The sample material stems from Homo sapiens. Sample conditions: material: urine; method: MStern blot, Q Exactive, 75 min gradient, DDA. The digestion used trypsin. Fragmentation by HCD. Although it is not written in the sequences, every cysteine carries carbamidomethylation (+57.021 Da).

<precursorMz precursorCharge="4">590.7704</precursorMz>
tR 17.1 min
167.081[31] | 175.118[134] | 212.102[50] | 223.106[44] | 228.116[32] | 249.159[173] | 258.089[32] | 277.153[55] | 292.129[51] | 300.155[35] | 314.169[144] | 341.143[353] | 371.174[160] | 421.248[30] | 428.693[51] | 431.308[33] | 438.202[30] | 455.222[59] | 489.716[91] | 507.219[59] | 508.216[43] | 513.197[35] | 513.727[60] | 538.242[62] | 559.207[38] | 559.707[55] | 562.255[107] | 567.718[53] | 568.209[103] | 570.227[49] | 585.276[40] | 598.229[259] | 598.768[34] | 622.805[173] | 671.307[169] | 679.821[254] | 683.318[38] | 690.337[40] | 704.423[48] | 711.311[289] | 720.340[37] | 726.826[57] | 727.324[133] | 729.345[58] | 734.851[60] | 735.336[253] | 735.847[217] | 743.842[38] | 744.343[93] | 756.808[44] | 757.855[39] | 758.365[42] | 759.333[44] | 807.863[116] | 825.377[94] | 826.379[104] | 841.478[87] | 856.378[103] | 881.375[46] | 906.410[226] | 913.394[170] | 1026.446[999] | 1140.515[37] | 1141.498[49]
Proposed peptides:
* PGADPCLYQNGGCEHICKKR: 99%
Modifications: only the fixed ones; Calculated mass: 2359.0620 Da; Mass error: -4.0 ppm; Cleavages seen: 11 of 19; From protein: Pro-epidermal growth factor (EGF, P01133); Protein positions: 740-759; Taxon: Homo sapiens; Neutral mass: 2359.052 Da; Residues the ladder does not order: P1-D4, G11-E14, I16-C17
Assigned peaks: y(1) +R (175.118), y(3) +KK (431.308), y(5) +IC (704.423), y(6) +H (841.478), y(6)++ (421.248), y(10)++ (622.805), y(11)++ +N (679.821), y(12)++ +Q (743.842), y(13)++ +Y (825.377), b(4) (341.143), b(5) +P (438.202), b(6) +C (598.229), b(7) +L (711.311), y(9)-H2O++ (585.276), y(11)-NH3++ (671.307), y(12)-H2O++ (734.851), y(12)-NH3++ (735.336), b(8)-H2O (856.378), a(7) (683.318), int(PCL) (371.174)